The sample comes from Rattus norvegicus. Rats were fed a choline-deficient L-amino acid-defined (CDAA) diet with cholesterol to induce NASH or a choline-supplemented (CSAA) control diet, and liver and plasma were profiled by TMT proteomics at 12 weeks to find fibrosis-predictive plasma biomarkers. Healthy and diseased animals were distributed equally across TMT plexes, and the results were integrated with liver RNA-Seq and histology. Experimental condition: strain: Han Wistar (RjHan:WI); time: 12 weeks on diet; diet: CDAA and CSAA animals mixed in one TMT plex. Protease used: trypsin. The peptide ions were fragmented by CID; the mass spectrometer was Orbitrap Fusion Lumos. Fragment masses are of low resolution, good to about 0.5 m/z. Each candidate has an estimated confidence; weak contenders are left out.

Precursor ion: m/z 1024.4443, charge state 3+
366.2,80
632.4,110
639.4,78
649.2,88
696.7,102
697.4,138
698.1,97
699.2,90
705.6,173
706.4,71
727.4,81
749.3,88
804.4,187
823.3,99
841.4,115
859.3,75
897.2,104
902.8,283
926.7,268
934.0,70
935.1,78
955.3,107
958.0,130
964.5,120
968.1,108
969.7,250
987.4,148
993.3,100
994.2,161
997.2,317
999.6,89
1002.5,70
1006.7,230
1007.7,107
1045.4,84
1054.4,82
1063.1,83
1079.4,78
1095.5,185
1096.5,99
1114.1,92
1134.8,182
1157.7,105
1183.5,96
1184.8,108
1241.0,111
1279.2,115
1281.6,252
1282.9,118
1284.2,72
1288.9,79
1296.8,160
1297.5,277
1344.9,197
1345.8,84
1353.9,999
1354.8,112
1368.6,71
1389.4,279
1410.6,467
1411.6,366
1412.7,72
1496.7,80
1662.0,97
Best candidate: [TMT6plex]-GFSDEDNTWEPEENLDC[Carbamidomethyl]PDLIAEF [0.90]
Modified residues: a TMT 6/10/11-plex tag on the N-terminus and carbamidomethylation on C17; Formula: C131[13C]4H192N29[15N]O50S; Monoisotopic mass: 3070.3229 Da; Error: -3.8 ppm; Share of listed intensity explained: 43%; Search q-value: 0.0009
Fragment assignments:
366.2,80 (y3)
632.4,110 (none)
639.4,78 (none)
649.2,88 (none)
696.7,102 (none)
697.4,138 (none)
698.1,97 (none)
699.2,90 (none)
705.6,173 (none)
706.4,71 (none)
727.4,81 (none)
749.3,88 (none)
804.4,187 (y7)
823.3,99 (none)
841.4,115 (none)
859.3,75 (none)
897.2,104 (none)
902.8,283 (none)
926.7,268 (none)
934.0,70 (none)
935.1,78 (none)
955.3,107 (none)
958.0,130 (none)
964.5,120 (y8)
968.1,108 (none)
969.7,250 (none)
987.4,148 (none)
993.3,100 (none)
994.2,161 (none)
997.2,317 (b15^2)
999.6,89 (none)
1002.5,70 (none)
1006.7,230 (none)
1007.7,107 (none)
1045.4,84 (none)
1054.4,82 (b16^2)
1063.1,83 (none)
1079.4,78 (y9)
1095.5,185 (b8)
1096.5,99 (b8 iso1)
1114.1,92 (none)
1134.8,182 (b17^2)
1157.7,105 (none)
1183.5,96 (b18^2)
1184.8,108 (none)
1241.0,111 (b19^2)
1279.2,115 (none)
1281.6,252 (b9)
1282.9,118 (none)
1284.2,72 (none)
1288.9,79 (none)
1296.8,160 (none)
1297.5,277 (b20^2)
1344.9,197 (none)
1345.8,84 (none)
1353.9,999 (b21^2)
1354.8,112 (none)
1368.6,71 (none)
1389.4,279 (b22^2)
1410.6,467 (b10)
1411.6,366 (b10 iso1)
1412.7,72 (none)
1496.7,80 (none)
1662.0,97 (none)